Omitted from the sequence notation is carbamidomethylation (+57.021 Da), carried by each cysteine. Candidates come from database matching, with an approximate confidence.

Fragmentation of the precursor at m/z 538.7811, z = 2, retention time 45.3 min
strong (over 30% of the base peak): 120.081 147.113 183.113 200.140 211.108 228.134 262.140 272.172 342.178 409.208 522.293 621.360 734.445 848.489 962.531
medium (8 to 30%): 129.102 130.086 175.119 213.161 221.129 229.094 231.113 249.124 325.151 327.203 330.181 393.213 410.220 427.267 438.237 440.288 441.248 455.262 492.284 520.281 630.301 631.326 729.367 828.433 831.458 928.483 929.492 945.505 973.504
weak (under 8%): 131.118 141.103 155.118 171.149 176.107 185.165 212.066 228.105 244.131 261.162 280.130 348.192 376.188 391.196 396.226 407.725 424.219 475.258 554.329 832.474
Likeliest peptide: FTVVGWDPR, 0.99
Modified residues: none
Error: +2.4 ppm
Intensity explained: 20%
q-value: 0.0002
Precursor neutral mass: 1075.548 Da
Residues the ladder does not order: G5-D7
Ions assigned:
120.081	Imm-F
175.119	y_1+
221.129	a_2+
231.113	b_2-H2O+
249.124	b_2+
272.172	y_2+
330.181	b_3-H2O+
348.192	b_3+
630.301	y_5+
729.367	y_6+
828.433	y_7+
929.492	y_8+
Probable co-eluting peptide: LNNLVLFDK (2+), giving y_1+ 147.113, b_2+ 228.134, y_2+ 262.140, b_3+ 342.178, y_3+ 409.208, b_4+ 455.262, y_4+ 522.293, b_5+ 554.329, y_5+ 621.360, y_6+ 734.445, y_7+ 848.489, y_8+ 962.531

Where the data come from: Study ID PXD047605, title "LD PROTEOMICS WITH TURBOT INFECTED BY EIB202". This one is from Scophthalmus maximus. Proteins were digested with trypsin. Which instrument and fragmentation? Q Exactive HF and HCD.